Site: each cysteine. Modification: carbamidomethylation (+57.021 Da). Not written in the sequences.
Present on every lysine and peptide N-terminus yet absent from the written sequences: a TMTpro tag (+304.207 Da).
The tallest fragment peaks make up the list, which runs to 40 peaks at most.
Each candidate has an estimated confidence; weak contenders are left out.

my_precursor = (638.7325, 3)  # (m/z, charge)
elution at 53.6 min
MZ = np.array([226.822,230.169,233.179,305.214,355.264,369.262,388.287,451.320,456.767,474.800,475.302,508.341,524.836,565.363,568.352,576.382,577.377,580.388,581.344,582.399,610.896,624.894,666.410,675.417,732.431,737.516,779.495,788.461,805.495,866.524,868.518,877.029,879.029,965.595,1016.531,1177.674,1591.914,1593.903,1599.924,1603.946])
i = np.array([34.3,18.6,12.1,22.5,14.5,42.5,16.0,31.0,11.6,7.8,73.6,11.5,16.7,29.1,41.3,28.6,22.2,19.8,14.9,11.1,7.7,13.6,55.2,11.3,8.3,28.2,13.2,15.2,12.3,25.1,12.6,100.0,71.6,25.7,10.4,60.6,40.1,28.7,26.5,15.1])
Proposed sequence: KPDVSITNK (confidence 0.99)
Modifications: only the fixed ones
Mass error: -0.6 ppm
Share of listed intensity explained: 46%
Measured neutral mass: 1913.176 Da
Labelled peaks: 305.214 = intact tag, 369.262 = b1++, 451.320 = y1+, 475.302 = b3++, 524.836 = b4++, 565.363 = y2+, 568.352 = b5++, 624.894 = b6++, 666.410 = y3+, 675.417 = b7++, 737.516 = b1+, 779.495 = y4+, 866.524 = y5+, 965.595 = y6+, 1177.674 = y8+

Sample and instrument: The peptides come from proteins digested with trypsin. Recorded on Orbitrap Fusion Lumos.